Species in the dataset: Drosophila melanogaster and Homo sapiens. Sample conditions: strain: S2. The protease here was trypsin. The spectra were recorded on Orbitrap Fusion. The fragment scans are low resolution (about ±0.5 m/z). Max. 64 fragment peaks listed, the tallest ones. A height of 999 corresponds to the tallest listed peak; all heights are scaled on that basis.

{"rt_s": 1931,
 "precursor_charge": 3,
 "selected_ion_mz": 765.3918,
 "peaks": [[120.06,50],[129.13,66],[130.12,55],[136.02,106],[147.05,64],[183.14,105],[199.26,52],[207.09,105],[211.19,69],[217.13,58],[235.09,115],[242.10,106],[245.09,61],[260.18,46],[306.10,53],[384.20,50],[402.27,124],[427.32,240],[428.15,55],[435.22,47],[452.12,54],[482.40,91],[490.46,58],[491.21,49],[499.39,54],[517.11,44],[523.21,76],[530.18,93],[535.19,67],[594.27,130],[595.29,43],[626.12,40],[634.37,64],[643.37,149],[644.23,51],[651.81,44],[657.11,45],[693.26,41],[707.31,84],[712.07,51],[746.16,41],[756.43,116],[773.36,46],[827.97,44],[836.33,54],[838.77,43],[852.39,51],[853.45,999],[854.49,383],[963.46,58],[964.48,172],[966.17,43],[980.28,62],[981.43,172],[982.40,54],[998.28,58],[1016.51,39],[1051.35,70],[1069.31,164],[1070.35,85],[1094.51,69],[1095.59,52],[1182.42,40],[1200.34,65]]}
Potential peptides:
1. AYAEGC[Carbamidomethyl]TSSAAMLQPILQAAIK [secure, 99%]
Mods: carbamidomethylation on C6 | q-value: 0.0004 | From protein: Activator protein 4 (crp, Q9V406) | Residues: 395-416 | Species: Drosophila melanogaster
Matched peaks: 136.02 imm Y, 147.05 y1, 207.09 a2, 235.09 b2, 242.10 y2-H2O, 260.18 y2, 306.10 b3, 384.20 y4-H2O, 402.27 y4, 427.32 y8++, 435.22 b4, 530.18 y5, 535.19 b11++, 643.37 y6, 644.23 y6 isotope, 756.43 y7, 853.45 y8, 854.49 y8 isotope, 963.46 y9-H2O, 964.48 y9-NH3, 980.28 b10-H2O, 981.43 y9, 998.28 b10, 1051.35 b11-H2O, 1069.31 b11, 1070.35 b11 isotope, 1094.51 y10, 1095.59 y10 isotope, 1200.34 b12